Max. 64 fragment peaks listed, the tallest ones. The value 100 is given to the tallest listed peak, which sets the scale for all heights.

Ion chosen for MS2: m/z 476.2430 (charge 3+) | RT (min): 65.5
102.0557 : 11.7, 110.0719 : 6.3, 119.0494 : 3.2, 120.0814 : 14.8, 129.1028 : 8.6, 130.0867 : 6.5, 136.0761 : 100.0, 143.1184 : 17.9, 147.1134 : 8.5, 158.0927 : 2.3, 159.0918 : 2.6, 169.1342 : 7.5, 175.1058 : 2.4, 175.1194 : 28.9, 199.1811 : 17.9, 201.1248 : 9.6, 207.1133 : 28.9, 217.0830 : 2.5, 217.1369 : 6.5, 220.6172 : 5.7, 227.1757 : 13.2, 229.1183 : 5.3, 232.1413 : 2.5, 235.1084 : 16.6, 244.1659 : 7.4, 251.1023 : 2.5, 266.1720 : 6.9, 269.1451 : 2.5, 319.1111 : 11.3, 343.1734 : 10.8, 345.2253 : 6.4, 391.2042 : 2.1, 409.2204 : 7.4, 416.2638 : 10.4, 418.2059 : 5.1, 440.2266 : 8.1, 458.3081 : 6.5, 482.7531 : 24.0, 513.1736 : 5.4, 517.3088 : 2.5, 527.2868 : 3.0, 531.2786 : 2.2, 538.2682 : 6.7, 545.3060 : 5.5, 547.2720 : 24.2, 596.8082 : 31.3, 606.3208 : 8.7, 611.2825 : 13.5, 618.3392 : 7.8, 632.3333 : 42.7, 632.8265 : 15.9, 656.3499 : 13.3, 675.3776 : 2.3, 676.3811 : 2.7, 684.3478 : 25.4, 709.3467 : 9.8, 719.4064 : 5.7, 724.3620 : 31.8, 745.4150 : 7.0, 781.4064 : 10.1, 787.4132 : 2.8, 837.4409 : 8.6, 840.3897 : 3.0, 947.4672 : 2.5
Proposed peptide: YAVEGFNDSLRR (near certain, 99%)
Modified residues: none; Calculated mass: 1425.7001 Da; Error: +5.0 ppm; Matched intensity: 48%; Bond coverage: 6 of 11; Protein: Dehydrogenase/reductase SDR family member 9 (Dhrs9, Q58NB6); Protein positions: 181-192; Neutral mass: 1425.707 Da
What each peak is: immonium E = 102.06; immonium F = 120.08; immonium Y = 136.08; y1-NH3 = 158.09; y1 = 175.12; int(SL) = 201.12; a2 = 207.11; int(VE) = 229.12; b2 = 235.11; y4++ = 266.17; y8++ = 482.75; y9-H2O++ = 538.27; y9++ = 547.27; y10++ = 596.81; y11++ = 632.33; y8-NH3 = 947.47

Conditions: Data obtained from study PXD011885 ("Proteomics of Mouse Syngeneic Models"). The material is from Mus musculus. Ten commonly used mouse syngeneic tumor models were characterised by proteomics, alongside genomics and transcriptomics, to compare them with human tumors for immuno-oncology model selection. Cells grown in vitro and tumors grown in immunocompetent strain-matched mice were split into membrane-enriched and soluble fractions. These runs are membrane fractions, one per model. Experimental condition: strain: RENCA; tumor type: renal cancer; extract: membrane-enriched fraction. Digest: trypsin. Note that the data were acquired on Q Exactive with HCD fragmentation.